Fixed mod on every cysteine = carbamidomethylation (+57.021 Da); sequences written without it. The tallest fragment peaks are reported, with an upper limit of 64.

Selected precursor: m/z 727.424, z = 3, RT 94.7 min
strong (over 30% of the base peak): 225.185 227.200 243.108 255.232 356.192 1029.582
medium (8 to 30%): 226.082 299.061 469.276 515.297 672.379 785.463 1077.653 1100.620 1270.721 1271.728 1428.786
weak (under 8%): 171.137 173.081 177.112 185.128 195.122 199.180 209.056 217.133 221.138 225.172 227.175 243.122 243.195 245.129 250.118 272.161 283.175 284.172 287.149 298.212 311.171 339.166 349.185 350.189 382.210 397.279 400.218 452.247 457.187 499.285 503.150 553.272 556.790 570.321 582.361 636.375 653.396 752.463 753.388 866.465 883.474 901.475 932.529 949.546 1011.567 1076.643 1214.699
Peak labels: 284.172 y(2), 672.379 y(6), 785.463 y(7), 932.529 y(8), 1029.582 y(9), 515.297 y(9)++, 1100.620 y(10), 1270.721 y(12), 1428.786 y(14), 243.108 b(2), 356.192 b(3), 469.276 b(4), 582.361 b(5), 653.396 b(6), 752.463 b(7), 226.082 b(2)-NH3, 339.166 b(3)-NH3, 452.247 b(4)-NH3, 636.375 b(6)-NH3, 949.546 b(10)-H2O, 185.128 internal-IA, 199.180 internal-IL-CO, 217.133 internal-PF-CO, 227.175 internal-IL, 245.129 internal-PF, 272.161 internal-TGL, 298.212 internal-LIA, 397.279 internal-LIAV, 1271.728 y(12) M+1
Leading candidate: NQILIAVGTGLAPFLGFLAHK
Posterior probability: 0.99
Modified residues: none | Formula: C104H166N26O25 | Bond coverage: 13 of 20 | Observed mass: 2179.250 Da | Order not shown by the fragments: N1-Q2, G8-T9, G10-L11, G16-A19, H20-K21

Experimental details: Source organism: Drosophila melanogaster. Sample details: material: ovary; extract: streptavidin-enriched biotinylated peptides. The sample was digested using trypsin. MS instrument: Orbitrap Eclipse | fragmentation: HCD.